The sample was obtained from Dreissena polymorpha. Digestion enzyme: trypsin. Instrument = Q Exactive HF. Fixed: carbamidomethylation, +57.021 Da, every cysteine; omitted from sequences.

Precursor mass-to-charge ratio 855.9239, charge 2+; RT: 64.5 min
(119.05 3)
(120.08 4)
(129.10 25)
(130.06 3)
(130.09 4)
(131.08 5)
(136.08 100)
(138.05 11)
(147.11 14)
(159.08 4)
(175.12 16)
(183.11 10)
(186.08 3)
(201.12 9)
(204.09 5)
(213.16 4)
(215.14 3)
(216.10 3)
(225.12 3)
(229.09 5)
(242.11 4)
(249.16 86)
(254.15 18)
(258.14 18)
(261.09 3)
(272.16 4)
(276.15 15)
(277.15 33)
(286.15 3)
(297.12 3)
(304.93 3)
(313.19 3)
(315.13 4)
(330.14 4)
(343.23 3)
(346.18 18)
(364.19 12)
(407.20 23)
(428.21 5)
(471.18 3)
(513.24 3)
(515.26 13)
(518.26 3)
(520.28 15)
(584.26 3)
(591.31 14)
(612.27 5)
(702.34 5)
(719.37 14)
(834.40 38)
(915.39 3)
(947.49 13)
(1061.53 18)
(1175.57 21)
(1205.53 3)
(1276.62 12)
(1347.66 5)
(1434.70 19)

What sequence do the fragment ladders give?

The precursor m/z of 855.9239 at charge 2+ translates to a neutral mass of 1709.833 Da.

y ions in order from the C-terminus, measured from water plus a proton (19.018):
y1 147.11: +128.09 = K
y2 276.15: +129.04 = E
y3 407.20: +131.05 = M
y4 520.28: +113.08 = L/I
y5 591.31: +71.03 = A
y6 719.37: +128.06 = Q
y7 834.40: +115.03 = D
y8 947.49: +113.09 = L/I
y9 1061.53: +114.04 = N
y10 1175.57: +114.04 = N
y11 1276.62: +101.05 = T
y12 1347.66: +71.04 = A
y13 1434.70: +87.04 = S
MH+ exceeds the last y ion by 276.14, corresponding to perhaps L/I + Y (order unknown)

From the N-terminus, the b series, with one proton (1.007) as its origin:
b2 277.15: +276.14 = perhaps L/I + Y (order unknown)
b3 364.19: +87.04 = S

Together the steps give [gap 276.14]SATNNLDQALMEK, with each open stretch written as its mass. Leu and Ile weigh the same, so both are written L.

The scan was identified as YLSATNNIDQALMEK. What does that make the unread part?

276.14 = YL (calculated 276.147)
The peptide's calculated mass is 1709.829 Da.

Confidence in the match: almost certain, 99%
Peak identities: 129.10 (y1-H2O) | 130.09 (y1-NH3) | 131.08 (int(SA-CO)) | 136.08 (Y immonium) | 147.11 (y1) | 159.08 (int(SA)) | 183.11 (int(LS-H2O)) | 201.12 (int(LS)) | 216.10 (int(TN)) | 229.09 (int(NN)) | 249.16 (a2) | 254.15 (int(LSA-H2O)) | 258.14 (y2-H2O) | 261.09 (int(ME)) | 272.16 (int(LSA)) | 276.15 (y2) | 277.15 (b2) | 313.19 (int(QAL)) | 315.13 (int(DQA)) | 330.14 (int(TNN)) | 346.18 (b3-H2O) | 364.19 (b3) | 407.20 (y3) | 428.21 (int(IDQA)) | 518.26 (b5-H2O) | 520.28 (y4) | 591.31 (y5) | 702.34 (y6-NH3) | 719.37 (y6) | 834.40 (y7) | 947.49 (y8) | 1061.53 (y9) | 1175.57 (y10) | 1276.62 (y11) | 1347.66 (y12) | 1434.70 (y13)